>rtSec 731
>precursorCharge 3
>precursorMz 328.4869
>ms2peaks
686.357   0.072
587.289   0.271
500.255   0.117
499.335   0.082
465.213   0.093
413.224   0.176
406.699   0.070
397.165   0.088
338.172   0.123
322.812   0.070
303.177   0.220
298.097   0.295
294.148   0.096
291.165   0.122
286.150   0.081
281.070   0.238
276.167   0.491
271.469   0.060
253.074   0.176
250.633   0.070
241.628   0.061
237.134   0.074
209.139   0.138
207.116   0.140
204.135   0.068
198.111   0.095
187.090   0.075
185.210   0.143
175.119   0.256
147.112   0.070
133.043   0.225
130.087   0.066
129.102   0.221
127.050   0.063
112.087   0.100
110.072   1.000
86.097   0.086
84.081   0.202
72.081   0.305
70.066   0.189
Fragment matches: 175.119 -> y1+ +R, 276.167 -> y2+ +T, 413.224 -> y3+ +H, 207.116 -> y3++, 500.255 -> y4+ +S, 250.633 -> y4++, 587.289 -> y5+ +S, 294.148 -> y5++, 686.357 -> y6+ +V, 298.097 -> b2+ +C[+57.0215]H, 397.165 -> b3+ +V, 198.111 -> y3-H2O++, 241.628 -> y4-H2O++, 133.043 -> a1+, 322.812 -> p-NH3+++, 209.139 -> internal-HV-CO, 237.134 -> internal-HV, 72.081 -> imm. V, 110.072 -> imm. H, 112.087 -> imm. R-NH3
Suggested sequence: C[+57.0215]HVSSHTR (0.99)
Mods: carbamidomethylation on C1 | Chemical formula: C38H62N16O13S | Theoretical neutral mass: 982.4403 Da | Precursor mass error: -1.4 ppm | Matched intensity: 63% | Order not fixed by the main ion series: C1-H2

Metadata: Species: Homo sapiens. Recorded for this sample: material: high-grade serous ovarian tumour tissue; clinical group: high-grade serous ovarian cancer. The sample was digested using trypsin. Ions fragmented via HCD.